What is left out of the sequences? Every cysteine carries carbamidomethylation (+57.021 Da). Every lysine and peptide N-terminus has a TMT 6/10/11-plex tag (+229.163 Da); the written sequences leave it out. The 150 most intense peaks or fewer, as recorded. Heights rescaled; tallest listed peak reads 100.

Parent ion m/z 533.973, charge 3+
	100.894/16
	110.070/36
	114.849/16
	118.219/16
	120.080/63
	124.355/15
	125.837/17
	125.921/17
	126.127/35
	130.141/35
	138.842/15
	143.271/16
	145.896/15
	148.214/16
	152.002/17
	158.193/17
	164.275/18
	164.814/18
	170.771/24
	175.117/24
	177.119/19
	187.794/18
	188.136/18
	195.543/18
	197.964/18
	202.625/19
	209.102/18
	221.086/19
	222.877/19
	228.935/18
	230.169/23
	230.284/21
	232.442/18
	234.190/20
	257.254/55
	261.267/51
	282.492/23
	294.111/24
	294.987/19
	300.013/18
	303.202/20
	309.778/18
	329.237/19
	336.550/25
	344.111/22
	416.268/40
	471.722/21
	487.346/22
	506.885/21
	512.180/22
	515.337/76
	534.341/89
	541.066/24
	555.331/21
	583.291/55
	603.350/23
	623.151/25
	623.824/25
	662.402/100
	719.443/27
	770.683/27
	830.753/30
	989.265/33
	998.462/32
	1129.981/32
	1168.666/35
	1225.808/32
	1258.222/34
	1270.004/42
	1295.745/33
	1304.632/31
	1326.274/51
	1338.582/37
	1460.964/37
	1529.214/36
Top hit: VSVFLELAEAHR
Est. probability: 0.95
Monoisotopic mass: 1598.8983 Da | Intensity explained: 25% | Bond coverage: 6 of 11 | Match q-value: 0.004 | Neutral mass: 1598.897 Da | Stretches of unproven order: L5-L7, A8-H11
Peak labels:
m/z 662.402: b4
m/z 515.337: b3
m/z 120.080: imm(F)
m/z 583.291: y5
m/z 416.268: b2
m/z 110.070: imm(H)
m/z 126.127: tag reporter
m/z 130.141: tag reporter
m/z 175.117: y1
m/z 230.169: tag ion
m/z 487.346: a3
m/z 329.237: b1

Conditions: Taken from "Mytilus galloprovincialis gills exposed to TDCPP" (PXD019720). This one is from Mytilus galloprovincialis. Sample conditions: run type: fraction series; material: gills; mixed conditions: control, solvent control (acetone) and TDCPP 10 µg/L at 7 and 28 days; extract: high pH reversed-phase peptide fraction; fraction: fraction 7. The protease here was trypsin. These spectra were measured on LTQ Orbitrap Elite.